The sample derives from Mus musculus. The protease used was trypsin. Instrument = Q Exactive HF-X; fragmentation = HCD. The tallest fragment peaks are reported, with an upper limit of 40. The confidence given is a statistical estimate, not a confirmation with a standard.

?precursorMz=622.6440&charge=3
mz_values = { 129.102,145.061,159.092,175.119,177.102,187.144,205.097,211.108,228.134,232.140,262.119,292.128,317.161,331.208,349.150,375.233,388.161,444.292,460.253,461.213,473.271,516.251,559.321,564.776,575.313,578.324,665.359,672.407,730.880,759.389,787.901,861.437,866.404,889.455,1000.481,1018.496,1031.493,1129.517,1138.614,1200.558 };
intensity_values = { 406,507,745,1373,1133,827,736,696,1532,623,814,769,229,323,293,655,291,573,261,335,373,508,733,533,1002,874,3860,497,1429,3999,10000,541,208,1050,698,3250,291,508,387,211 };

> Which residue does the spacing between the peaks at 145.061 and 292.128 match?
That is a gap of 147.067, so it matches phenylalanine (F) (residue mass 147.068).

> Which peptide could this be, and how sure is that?
SGFGGMSSPVIRDAEVTR, 99%

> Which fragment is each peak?
175.119 y1 | 375.233 y3 | 575.313 y5 | 578.324 y10(2+) | 665.359 y12(2+) | 730.880 y13(2+) | 759.389 y14(2+) | 787.901 y15(2+) | 861.437 y16(2+) | 145.061 b2 | 292.128 b3 | 349.150 b4 | 1138.614 y10-NH3 | 388.161 b5-H2O | 177.102 GF-CO internal | 205.097 GF internal | 262.119 GFG internal
Probably mixed in: VQENCIDLVGR/2 at m/z 623.32, with 228.134 b2 | 232.140 y2 | 331.208 y3 | 444.292 y4 | 559.321 y5 | 672.407 y6 | 889.455 y8 | 1018.496 y9